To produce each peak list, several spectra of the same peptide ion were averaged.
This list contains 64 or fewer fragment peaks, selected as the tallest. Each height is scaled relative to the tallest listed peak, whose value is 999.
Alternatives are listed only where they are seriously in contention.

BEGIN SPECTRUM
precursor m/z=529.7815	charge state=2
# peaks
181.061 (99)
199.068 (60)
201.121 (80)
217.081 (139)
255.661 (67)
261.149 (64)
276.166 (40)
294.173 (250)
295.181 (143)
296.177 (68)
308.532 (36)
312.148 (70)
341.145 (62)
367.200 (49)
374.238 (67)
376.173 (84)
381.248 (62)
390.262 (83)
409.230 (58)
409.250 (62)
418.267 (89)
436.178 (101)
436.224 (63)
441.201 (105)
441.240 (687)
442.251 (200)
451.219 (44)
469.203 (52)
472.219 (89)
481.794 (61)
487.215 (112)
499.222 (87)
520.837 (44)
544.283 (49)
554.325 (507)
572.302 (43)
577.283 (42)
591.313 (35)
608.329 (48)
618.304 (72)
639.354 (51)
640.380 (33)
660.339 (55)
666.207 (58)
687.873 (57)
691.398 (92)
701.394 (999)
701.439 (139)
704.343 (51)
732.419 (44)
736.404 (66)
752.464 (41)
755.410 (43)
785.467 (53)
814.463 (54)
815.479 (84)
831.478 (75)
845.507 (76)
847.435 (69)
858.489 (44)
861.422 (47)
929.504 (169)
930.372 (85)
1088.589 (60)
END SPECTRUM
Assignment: EDIFLFFK [very strong]
Calculated mass: 1057.5484 Da
Explained intensity: 49%
Residues the ladder does not order: F7-K8
Labelled peaks:
m/z 217.081: a2
m/z 276.166: y2-H2O
m/z 294.173: y2
m/z 374.238: internal-IFL
m/z 441.240: y3
m/z 442.251: y3 isotope
m/z 487.215: b4-H2O
m/z 554.325: y4
m/z 618.304: b5
m/z 701.394: y5
m/z 814.463: y6
m/z 929.504: y7

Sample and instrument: The sample was obtained from Zea mays. Note that fragmentation was by CID.